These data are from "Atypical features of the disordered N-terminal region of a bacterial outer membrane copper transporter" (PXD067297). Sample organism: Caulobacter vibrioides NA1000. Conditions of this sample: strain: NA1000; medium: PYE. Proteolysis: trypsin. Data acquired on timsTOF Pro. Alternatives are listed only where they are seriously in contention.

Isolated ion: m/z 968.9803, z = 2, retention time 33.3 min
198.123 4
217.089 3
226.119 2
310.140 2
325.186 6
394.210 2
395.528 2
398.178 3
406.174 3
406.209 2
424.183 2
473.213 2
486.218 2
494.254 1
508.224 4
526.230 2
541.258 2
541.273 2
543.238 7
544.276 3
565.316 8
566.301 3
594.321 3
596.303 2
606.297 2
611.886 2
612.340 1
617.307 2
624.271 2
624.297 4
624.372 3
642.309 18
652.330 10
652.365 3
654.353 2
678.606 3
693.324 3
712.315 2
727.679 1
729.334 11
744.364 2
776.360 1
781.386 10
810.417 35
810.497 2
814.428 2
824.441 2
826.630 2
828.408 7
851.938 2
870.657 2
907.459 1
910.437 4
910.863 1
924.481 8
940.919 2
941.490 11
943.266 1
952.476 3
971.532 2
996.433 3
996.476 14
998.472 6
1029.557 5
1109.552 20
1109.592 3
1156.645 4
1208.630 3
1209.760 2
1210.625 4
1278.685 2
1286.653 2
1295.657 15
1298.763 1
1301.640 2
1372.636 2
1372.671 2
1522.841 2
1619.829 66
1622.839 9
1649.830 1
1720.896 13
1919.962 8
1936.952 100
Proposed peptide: SETPGAVSVISQESYINR, probability 99%
Mods: none
Molecular formula: C82H133N23O31
Precursor mass error: -4.0 ppm
Share of listed intensity explained: 69%
Protein's organism: Caulobacter vibrioides
Observed mass: 1935.946 Da
Termini: one end was not made by the enzyme
Explained peaks:
mz,ion
226.119,internal-PGA
325.186,internal-PGAV
543.238,b6
565.316,y4
596.303,y10-NH3^2+
624.297,b7-H2O
642.309,b7
652.330,y5
729.334,b8
781.386,y6
810.417,y15^2+
828.408,b9
851.938,y16-H2O^2+
941.490,b10
996.476,y8
1109.552,y9
1208.630,y10
1295.657,y11
1372.671,b14
1619.829,y15
1720.896,y16
1936.952,precursor